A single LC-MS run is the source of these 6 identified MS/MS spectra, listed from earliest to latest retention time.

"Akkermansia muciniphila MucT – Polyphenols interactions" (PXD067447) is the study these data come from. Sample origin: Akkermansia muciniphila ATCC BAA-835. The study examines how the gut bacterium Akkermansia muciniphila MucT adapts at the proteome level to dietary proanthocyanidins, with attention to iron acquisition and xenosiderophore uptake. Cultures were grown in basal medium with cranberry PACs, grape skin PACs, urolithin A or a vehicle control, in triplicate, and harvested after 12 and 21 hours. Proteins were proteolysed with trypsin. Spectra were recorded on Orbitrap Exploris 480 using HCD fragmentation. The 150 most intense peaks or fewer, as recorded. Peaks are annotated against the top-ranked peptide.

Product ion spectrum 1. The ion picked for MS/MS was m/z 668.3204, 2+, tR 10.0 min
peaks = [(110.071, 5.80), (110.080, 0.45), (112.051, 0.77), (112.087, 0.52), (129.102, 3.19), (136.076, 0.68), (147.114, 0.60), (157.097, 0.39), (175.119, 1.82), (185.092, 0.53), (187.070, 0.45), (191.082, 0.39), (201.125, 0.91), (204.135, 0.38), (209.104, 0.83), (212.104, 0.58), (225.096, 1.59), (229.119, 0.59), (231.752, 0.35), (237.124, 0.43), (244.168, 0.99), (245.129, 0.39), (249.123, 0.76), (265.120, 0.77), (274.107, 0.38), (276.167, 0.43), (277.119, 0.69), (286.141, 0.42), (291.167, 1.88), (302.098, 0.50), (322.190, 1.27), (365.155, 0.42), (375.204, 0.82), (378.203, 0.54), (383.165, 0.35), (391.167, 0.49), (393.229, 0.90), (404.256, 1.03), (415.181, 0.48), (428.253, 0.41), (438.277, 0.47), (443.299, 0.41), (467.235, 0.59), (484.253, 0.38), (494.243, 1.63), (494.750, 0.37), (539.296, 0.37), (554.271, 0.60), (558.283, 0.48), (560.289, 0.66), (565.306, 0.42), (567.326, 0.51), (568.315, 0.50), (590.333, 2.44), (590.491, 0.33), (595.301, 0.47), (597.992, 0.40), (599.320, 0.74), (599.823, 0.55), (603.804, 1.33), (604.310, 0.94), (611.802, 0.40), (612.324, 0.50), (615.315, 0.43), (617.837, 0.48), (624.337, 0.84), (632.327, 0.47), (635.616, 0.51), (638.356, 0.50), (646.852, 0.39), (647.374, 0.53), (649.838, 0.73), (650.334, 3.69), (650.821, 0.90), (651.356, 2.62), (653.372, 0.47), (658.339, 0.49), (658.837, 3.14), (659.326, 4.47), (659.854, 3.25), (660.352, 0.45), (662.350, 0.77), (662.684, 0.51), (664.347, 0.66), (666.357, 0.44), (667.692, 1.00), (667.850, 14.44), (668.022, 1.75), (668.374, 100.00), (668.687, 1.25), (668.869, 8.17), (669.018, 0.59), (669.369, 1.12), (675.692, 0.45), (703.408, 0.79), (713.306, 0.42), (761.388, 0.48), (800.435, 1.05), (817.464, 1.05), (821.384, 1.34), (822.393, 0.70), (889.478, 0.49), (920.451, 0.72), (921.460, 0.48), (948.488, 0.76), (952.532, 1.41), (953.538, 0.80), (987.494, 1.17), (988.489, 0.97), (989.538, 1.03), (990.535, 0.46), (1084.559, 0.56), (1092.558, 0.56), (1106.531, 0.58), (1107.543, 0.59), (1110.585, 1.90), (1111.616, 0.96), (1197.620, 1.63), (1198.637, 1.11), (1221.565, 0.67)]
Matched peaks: y1 +R (175.119) | y3 +AE (375.204) | y5 +SK (590.333) | y7 +NL (817.464) | y10^2 +GNM (560.289) | y11^2 +S (603.804) | b3 +ESG (274.107) | y7-NH3 (800.435) | precursor-H2O^2 (659.326) | imm R-NH3 (112.087) | y11^2 isotope (604.310)
Suggested sequence: ESGNMNLSKAER
Assignment confidence: 99%
Molecular formula: C52H90N18O21S
Bond coverage: 7 of 11
Neutral mass: 1334.626 Da

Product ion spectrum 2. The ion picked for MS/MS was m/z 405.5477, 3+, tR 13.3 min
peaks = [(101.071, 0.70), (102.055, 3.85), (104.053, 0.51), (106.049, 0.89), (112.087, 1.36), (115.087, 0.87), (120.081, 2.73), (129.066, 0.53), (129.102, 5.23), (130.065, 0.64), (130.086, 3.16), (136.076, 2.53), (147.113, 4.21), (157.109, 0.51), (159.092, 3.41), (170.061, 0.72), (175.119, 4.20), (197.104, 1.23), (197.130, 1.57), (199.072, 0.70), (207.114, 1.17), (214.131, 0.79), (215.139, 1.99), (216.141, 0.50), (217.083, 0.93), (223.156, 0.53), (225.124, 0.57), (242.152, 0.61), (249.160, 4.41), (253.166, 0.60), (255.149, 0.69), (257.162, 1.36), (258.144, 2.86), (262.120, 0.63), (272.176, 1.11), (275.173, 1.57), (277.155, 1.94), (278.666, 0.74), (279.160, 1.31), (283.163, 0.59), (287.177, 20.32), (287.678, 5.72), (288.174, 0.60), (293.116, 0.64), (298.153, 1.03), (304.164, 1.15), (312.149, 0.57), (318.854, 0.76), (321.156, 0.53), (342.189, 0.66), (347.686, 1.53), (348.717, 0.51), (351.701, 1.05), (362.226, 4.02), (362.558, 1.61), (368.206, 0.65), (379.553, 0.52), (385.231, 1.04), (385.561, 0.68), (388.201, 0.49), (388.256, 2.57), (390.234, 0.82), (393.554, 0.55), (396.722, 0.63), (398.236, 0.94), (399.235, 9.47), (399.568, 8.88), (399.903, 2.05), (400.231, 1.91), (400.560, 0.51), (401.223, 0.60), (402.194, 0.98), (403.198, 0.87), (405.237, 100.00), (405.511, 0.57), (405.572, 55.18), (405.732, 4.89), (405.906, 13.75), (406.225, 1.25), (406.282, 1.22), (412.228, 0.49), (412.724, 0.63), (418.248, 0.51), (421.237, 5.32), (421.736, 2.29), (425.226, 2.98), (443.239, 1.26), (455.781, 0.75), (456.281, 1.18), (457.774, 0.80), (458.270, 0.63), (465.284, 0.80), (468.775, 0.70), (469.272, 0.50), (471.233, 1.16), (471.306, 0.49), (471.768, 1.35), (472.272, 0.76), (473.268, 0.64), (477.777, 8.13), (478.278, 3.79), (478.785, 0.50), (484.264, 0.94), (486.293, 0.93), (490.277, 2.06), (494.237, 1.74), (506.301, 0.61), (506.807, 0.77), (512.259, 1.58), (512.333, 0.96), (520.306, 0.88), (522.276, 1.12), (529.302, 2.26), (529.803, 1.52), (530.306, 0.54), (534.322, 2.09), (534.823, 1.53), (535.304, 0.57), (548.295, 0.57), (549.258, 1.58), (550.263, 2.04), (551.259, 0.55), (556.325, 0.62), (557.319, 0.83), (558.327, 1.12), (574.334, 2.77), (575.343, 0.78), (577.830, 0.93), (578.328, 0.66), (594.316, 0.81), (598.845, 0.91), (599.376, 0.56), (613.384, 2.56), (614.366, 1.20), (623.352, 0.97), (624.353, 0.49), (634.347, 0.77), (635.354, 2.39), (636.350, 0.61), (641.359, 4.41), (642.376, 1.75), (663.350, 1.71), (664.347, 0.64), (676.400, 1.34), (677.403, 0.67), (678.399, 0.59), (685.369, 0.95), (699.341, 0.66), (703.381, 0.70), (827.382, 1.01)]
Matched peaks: y1 +K (147.113) | y2 +Q (275.173) | y3 +I (388.256) | y4 +W (574.334) | y5 +E (703.381) | b2 +GR (214.131) | b4 +PG (368.206) | b5 +G (425.226) | b6 +S (512.259) | b7^2 +E (321.156) | b8 +W (827.382) | y1-H2O (129.102) | y1-NH3 (130.086) | y2-H2O (257.162) | y2-NH3 (258.144) | y4-H2O (556.325) | y4-NH3^2 (279.160) | y5-H2O (685.369) | b2-NH3 (197.104) | b7-H2O^2 (312.149) | a6 (484.264) | imm Q (101.071) | imm E (102.055) | imm R-NH3 (112.087) | imm W (159.092) | y4 isotope (575.343)
Suggested sequence: GRPGGSEWIQK
Assignment confidence: 99%
Molecular formula: C53H83N17O16
Bond coverage: 8 of 10
Neutral mass: 1213.621 Da

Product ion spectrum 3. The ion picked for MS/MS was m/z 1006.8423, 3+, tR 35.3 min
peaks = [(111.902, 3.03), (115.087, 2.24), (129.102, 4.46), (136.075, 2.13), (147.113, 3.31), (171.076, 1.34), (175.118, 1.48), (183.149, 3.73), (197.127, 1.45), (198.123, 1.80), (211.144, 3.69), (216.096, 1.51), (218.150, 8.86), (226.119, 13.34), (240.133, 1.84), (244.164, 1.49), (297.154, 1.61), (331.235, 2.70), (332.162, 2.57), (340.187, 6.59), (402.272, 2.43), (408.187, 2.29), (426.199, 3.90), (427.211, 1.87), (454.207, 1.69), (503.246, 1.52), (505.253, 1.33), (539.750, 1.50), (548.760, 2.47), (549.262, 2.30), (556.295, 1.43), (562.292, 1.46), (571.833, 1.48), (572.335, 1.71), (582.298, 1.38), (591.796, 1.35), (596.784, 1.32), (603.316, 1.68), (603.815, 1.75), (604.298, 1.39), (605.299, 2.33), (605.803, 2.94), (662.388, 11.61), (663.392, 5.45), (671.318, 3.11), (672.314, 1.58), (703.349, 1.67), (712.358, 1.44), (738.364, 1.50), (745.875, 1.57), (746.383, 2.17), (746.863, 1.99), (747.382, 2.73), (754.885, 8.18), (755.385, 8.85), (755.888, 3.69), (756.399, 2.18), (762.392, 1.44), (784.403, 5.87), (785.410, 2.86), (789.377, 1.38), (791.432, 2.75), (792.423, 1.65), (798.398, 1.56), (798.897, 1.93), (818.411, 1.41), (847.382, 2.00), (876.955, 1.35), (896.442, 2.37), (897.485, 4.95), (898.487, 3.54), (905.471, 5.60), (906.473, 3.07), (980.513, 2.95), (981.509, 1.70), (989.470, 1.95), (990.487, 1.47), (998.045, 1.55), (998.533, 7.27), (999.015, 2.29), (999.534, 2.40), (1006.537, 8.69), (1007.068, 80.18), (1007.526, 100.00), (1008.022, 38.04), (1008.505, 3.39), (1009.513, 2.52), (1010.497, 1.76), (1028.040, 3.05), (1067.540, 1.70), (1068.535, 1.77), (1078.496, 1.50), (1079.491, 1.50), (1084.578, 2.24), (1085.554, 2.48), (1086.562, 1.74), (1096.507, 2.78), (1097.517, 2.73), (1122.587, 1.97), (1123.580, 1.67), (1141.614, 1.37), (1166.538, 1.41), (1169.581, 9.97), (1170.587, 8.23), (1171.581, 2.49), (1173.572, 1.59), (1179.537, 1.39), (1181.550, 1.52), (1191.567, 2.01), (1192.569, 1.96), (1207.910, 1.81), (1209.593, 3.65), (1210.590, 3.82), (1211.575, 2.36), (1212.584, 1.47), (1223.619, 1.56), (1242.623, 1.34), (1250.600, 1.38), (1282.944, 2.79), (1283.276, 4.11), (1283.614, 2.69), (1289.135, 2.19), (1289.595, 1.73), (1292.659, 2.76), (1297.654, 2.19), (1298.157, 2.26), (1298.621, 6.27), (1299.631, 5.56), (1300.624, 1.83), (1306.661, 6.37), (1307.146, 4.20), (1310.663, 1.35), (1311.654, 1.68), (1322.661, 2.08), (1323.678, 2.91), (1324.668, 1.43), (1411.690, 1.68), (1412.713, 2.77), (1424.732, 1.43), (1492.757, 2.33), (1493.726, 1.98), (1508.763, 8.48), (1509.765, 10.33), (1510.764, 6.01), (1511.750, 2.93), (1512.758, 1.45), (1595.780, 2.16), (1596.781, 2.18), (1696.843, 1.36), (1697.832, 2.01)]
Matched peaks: y1 +K (147.113) | y2 +A (218.150) | y3 +I (331.235) | y4 +A (402.272) | y6 +PY (662.388) | y7 +E (791.432) | y8 +N (905.471) | y10 +YT (1169.581) | y11 +E (1298.621) | y12 +L (1411.690) | y13 +P (1508.763) | y13^2 (754.885) | y14 +S (1595.780) | y14^2 (798.398) | y15 +T (1696.843) | b4 (426.199) | b10 (1096.507) | b10^2 (548.760) | b11 +L (1209.593) | b11^2 (605.299) | b12 +L (1322.661) | b13^2 +T (712.358) | y1-H2O (129.102) | y13-H2O^2 (745.875) | y13-NH3^2 (746.383) | b4-H2O (408.187) | b10-H2O (1078.496) | b10-NH3 (1079.491) | b10-H2O^2 (539.750) | b11-H2O (1191.567) | b11-NH3^2 (596.784) | b13-H2O^2 (703.349) | b14-H2O (1492.757) | b14-NH3 (1493.726) | precursor^2 (1509.765) | internal-APQ (297.154) | internal-PYA (332.162) | internal-PLE (340.187) | internal-PLEY (503.246) | internal-PLEYT (604.298) | internal-PMKENA (671.318) | imm Y (136.075) | b10^2 isotope (549.262) | b11^2 isotope (605.803) | y6 isotope (663.392) | y13^2 isotope (755.385) | y13^2 2nd isotope (755.888) | y14^2 isotope (798.897) | y8 isotope (906.473) | b10 isotope (1097.517) | y10 isotope (1170.587) | y10 2nd isotope (1171.581) | b11-H2O isotope (1192.569) | b11 isotope (1210.590) | y11 isotope (1299.631) | y11 2nd isotope (1300.624) | y14 isotope (1596.781)
Suggested sequence: EAPQPMKENALLTSPLEYTNEPYAIAK
Assignment confidence: 98%
Molecular formula: C135H212N32O44S
Bond coverage: 16 of 26
Neutral mass: 3017.505 Da

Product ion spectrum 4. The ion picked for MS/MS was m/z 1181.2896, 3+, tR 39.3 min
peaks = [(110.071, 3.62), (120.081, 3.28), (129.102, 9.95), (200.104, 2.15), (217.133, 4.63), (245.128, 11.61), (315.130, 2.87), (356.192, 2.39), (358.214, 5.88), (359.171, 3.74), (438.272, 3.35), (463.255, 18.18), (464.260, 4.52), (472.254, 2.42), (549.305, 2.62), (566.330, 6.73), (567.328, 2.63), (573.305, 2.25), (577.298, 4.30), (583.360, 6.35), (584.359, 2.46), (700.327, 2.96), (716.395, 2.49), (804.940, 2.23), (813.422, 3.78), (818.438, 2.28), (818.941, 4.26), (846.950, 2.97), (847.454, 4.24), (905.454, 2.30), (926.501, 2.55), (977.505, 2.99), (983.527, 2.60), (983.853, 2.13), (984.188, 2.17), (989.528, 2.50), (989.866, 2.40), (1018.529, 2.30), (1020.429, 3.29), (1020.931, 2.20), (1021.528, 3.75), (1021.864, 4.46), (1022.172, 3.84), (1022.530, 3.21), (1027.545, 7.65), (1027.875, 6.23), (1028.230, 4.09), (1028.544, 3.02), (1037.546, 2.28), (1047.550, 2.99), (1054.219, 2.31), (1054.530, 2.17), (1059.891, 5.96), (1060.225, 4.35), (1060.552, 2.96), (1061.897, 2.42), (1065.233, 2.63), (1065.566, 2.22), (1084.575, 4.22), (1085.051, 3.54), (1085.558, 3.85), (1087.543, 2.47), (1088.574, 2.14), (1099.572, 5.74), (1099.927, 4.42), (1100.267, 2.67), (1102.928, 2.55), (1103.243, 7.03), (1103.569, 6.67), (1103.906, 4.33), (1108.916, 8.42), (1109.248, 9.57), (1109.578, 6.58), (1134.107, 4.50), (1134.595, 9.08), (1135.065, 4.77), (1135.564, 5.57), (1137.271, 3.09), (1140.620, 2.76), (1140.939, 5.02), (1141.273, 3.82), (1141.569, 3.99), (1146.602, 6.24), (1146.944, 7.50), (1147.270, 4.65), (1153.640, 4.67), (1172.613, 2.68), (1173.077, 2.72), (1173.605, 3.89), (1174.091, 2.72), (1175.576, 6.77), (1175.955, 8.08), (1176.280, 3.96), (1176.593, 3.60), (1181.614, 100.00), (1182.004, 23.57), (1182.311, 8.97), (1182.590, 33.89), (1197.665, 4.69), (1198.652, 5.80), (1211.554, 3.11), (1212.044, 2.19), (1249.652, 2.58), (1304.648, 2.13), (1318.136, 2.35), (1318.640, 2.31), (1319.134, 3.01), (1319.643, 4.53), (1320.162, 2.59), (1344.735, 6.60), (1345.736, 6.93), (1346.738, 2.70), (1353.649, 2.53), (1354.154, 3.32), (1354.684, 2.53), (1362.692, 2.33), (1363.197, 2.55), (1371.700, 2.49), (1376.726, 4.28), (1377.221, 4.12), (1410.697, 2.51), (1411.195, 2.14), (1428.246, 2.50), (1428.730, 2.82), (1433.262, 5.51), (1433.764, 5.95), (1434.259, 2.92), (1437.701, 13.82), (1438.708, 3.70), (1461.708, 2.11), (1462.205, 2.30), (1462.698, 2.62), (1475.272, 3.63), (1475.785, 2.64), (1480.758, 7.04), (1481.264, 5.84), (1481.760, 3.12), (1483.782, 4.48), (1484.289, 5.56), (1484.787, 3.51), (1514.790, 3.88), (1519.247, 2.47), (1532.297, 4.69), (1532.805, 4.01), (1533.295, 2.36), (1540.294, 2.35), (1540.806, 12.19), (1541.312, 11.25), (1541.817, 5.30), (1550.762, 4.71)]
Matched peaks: y4 (463.255) | y5 +N (577.298) | y20^2 (1099.572) | y21^2 +F (1173.077) | b5 (583.360) | b10 (1084.575) | b11 +I (1197.665) | b12 +F (1344.735) | b15^2 +PGH (818.438) | b16^2 +G (846.950) | b19^2 +PYT (1027.545) | b21^2 +NV (1134.107) | b28^2 (1540.294) | b4-NH3 (438.272) | b5-NH3 (566.330) | b19-H2O^2 (1018.529) | internal-LNQ (356.192) | internal-IFP (358.214) | internal-NPF (359.171) | internal-NPFI (472.254) | imm H (110.071) | imm F (120.081) | y4 isotope (464.260) | b5 isotope (584.359) | b15^2 isotope (818.941) | b16^2 isotope (847.454) | b12 isotope (1345.736) | b12 2nd isotope (1346.738)
Suggested sequence: KVLNQPATTMIFPGHGPYTNVKNELLTNPFIS
Assignment confidence: 90%
Molecular formula: C162H253N41O46S
Bond coverage: 10 of 31
Neutral mass: 3540.847 Da
Probably co-isolated: NAEVASAGILPFCQDTGTATIVGK/2 at m/z 1182.10, with b3 (315.130) | b8 (700.327) | b10 (926.501) | y14 (1437.701)

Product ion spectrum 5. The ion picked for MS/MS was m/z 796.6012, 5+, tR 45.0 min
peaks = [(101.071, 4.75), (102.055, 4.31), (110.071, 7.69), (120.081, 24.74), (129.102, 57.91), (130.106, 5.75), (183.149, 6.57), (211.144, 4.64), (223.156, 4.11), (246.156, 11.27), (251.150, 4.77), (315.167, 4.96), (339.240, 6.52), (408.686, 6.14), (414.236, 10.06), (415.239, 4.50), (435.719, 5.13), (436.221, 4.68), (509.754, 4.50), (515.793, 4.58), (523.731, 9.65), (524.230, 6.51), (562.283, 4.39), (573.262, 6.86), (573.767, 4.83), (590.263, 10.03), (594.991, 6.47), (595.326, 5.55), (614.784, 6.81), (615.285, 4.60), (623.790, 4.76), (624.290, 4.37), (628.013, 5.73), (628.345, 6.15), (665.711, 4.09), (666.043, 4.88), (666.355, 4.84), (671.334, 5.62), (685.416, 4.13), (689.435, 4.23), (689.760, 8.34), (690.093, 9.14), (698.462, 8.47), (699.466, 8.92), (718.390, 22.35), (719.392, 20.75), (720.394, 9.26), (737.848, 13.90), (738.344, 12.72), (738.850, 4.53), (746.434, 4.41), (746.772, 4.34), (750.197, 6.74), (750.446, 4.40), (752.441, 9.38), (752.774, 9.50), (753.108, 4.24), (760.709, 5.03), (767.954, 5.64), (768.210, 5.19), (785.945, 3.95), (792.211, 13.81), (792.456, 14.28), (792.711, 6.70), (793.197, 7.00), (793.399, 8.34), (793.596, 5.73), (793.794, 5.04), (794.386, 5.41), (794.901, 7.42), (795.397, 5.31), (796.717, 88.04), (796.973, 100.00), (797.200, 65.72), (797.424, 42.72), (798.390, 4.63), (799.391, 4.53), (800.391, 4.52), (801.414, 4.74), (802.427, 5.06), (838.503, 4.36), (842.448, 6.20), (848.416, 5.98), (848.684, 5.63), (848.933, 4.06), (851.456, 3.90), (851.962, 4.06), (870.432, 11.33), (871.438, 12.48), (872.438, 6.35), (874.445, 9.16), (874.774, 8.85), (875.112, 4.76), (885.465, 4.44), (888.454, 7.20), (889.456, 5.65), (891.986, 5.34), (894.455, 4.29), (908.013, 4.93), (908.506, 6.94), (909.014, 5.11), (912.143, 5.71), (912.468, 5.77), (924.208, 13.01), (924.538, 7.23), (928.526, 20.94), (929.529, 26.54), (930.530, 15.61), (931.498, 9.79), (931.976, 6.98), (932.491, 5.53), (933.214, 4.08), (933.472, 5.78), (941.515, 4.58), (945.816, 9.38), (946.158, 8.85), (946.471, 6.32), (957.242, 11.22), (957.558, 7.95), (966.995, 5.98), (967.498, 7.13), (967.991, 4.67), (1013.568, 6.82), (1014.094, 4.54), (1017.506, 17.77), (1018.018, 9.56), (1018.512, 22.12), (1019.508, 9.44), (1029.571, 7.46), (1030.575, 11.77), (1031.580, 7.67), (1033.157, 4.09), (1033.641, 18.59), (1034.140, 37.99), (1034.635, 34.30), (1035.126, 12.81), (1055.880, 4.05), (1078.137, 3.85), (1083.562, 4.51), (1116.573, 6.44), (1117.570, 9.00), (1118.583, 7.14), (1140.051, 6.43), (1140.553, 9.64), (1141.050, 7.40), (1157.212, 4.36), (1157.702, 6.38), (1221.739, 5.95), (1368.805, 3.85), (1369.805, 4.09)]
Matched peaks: y2 +AR (246.156) | y12^2 (666.355) | y17^2 (966.995) | y18^2 +T (1017.506) | y20^2 +NM (1140.051) | b2 +HI (251.150) | b5 +SDH (590.263) | b7^2 +PE (408.686) | b9^2 +TE (523.731) | b10^2 +V (573.262) | b11^2 +T (623.790) | b13^2 +ID (737.848) | b14^2 +L (794.386) | b11-H2O^2 (614.784) | b12-H2O^2 (671.334) | a2 (223.156) | precursor-NH3^5 (793.197) | imm E (102.055) | imm H (110.071) | imm F (120.081) | b9^2 isotope (524.230) | b10^2 isotope (573.767) | b11-H2O^2 isotope (615.285) | b11^2 isotope (624.290) | b13^2 isotope (738.344) | b13^2 2nd isotope (738.850) | precursor-NH3^5 isotope (793.399) | precursor-NH3^5 2nd isotope (793.596) | precursor-NH3^5 3rd isotope (793.794) | y17^2 isotope (967.498) | y20^2 isotope (1140.553) | y20^2 2nd isotope (1141.050)
Suggested sequence: HISDHPETEVTIDLLNMTASWKEGSFPIRMPAEAR
Assignment confidence: 90%
Molecular formula: C174H272N48O55S2
Bond coverage: 13 of 34
Neutral mass: 3977.970 Da
Probably co-isolated: DAKVDAAAGAFVPFKLVLPLKTPIPVNFNK/4 at m/z 795.96, with b3 (315.167) | b4 (414.236) | y6 (718.390) | b9 (799.391) | b10 (870.432) | y8 (928.526) | y9 (1029.571) | b12 (1116.573)

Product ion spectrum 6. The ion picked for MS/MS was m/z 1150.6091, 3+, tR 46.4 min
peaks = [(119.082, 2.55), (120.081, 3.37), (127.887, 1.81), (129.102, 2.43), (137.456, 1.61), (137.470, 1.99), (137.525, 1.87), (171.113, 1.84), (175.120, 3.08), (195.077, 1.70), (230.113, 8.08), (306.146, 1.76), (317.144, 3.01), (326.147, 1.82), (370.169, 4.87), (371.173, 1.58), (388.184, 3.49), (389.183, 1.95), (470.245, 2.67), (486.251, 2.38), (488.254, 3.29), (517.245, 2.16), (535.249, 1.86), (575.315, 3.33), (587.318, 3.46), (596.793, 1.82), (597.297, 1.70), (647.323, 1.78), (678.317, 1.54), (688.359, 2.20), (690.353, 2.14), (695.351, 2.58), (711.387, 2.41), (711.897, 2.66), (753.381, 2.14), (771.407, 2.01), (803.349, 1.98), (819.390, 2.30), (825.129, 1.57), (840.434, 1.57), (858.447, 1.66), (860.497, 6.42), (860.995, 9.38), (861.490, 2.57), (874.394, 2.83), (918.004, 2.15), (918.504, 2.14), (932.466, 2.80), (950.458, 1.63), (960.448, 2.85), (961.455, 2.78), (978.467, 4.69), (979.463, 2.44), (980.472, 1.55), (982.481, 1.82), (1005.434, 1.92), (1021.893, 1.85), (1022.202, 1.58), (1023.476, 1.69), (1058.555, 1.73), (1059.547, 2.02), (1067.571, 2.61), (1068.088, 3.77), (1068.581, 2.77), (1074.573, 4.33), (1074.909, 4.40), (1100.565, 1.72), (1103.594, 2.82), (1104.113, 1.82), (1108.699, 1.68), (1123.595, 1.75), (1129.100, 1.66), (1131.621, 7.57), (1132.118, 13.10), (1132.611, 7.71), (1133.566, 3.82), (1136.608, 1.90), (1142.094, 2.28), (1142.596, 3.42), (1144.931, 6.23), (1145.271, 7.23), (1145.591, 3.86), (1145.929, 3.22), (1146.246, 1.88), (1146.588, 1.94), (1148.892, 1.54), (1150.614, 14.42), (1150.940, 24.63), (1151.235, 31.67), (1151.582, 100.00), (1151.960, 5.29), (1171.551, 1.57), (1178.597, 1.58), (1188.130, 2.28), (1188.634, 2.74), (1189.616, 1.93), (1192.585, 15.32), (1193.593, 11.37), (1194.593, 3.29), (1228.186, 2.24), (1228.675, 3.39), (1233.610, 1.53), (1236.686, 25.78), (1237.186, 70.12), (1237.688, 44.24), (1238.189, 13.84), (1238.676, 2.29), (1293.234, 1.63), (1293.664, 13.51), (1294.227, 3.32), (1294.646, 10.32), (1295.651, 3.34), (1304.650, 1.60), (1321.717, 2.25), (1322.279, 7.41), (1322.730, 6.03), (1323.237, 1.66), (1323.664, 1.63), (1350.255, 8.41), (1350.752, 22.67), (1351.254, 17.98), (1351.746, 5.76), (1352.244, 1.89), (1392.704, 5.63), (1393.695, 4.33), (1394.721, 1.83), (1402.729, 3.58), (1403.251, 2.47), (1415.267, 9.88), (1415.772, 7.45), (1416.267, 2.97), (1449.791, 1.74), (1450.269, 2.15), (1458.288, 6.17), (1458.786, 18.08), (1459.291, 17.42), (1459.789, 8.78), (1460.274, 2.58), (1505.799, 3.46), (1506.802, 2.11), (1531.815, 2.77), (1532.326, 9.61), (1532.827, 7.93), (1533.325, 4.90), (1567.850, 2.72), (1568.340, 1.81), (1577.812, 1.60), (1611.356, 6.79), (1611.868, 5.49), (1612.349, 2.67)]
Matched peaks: y1 +R (175.120) | y13^2 (711.387) | y16^2 +LGK (860.497) | y17^2 +D (918.004) | y20^2 +GLE (1067.571) | y22^2 +GA (1131.621) | y24^2 +PI (1236.686) | y25^2 +L (1293.234) | y26^2 +G (1321.717) | y27^2 +G (1350.255) | y29^2 +SE (1458.288) | y30^2 +F (1531.815) | b2 +TQ (230.113) | b3 +S (317.144) | b4 +A (388.184) | b5 +F (535.249) | b10 (978.467) | y24-NH3^2 (1228.186) | y29-NH3^2 (1449.791) | b4-H2O (370.169) | b5-H2O (517.245) | b10-H2O (960.448) | b12-NH3 (1171.551) | a10 (950.458) | precursor-NH3^3 (1144.931) | precursor^3 (1150.614) | internal-SAF (306.146) | imm F (120.081) | b4-H2O isotope (371.173) | b4 isotope (389.183) | y16^2 isotope (860.995) | y16^2 2nd isotope (861.490) | y17^2 isotope (918.504) | b10-H2O isotope (961.455) | b10 isotope (979.463) | b10 2nd isotope (980.472) | y22^2 isotope (1132.118) | y22^2 2nd isotope (1132.611) | precursor-NH3^3 isotope (1145.271) | precursor^3 isotope (1150.940) | y24^2 isotope (1237.186) | y24^2 2nd isotope (1237.688) | y24^2 3rd isotope (1238.189) | y27^2 isotope (1350.752) | y27^2 2nd isotope (1351.254) | y27^2 3rd isotope (1351.746) | y29^2 isotope (1458.786) | y29^2 2nd isotope (1459.291) | y29^2 3rd isotope (1459.789) | y30^2 isotope (1532.326) | y30^2 2nd isotope (1532.827) | y30^2 3rd isotope (1533.325)
Suggested sequence: TQSAFSEGGLPIGAGLEDLGKGLRSQIGTLYGTR
Assignment confidence: 90%
Molecular formula: C150H245N43O50
Bond coverage: 14 of 33
Neutral mass: 3448.805 Da